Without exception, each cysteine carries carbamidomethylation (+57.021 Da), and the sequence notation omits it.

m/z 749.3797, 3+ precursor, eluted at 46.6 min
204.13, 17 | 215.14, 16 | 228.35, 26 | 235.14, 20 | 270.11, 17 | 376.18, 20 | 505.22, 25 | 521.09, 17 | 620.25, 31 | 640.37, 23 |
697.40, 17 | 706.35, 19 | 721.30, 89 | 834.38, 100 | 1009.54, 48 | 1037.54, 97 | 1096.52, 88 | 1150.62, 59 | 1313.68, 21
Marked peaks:
y2 +GK 204.13
y4 +GD 376.18
y5 +E 505.22
y6 +D 620.25
y7 +T 721.30
y8 +L 834.38
y10 +YV 1096.52
b6 640.37
b7 +G 697.40
b11 1037.54
b12 +I 1150.62
b13 +Y 1313.68
a11 1009.54
internal LT 215.14
internal GPD 270.11
Interpretation: VRDVAVGPDGAIYVLTDEGDGK (confidence 99%)
Chemical formula: C97H156N26O35 | Calculated mass: 2245.1226 Da | Precursor error: -2.4 ppm | Bonds covered: 11 of 21 | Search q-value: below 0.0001 | Protein: Glucose / sorbosone dehydrogenase (CCNA_01575, A0A0H3C7S1) | Protein's organism: Caulobacter vibrioides | Measured neutral mass: 2245.117 Da | Order not fixed by the main ion series: V1-V6, P8-A11, G19-D20, G21-K22

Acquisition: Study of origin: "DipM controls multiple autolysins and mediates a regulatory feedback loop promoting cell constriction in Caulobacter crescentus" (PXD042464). Sample from Caulobacter vibrioides. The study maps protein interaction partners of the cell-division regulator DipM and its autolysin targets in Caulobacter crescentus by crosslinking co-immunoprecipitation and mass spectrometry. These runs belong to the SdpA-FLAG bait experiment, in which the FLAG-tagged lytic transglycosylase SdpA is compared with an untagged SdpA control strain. The sample: strain: NA1000 derivative; material: cells; extract: anti-FLAG co-immunoprecipitation after formaldehyde crosslinking. The proteins had been digested by trypsin. Measured on Q Exactive Plus (HCD).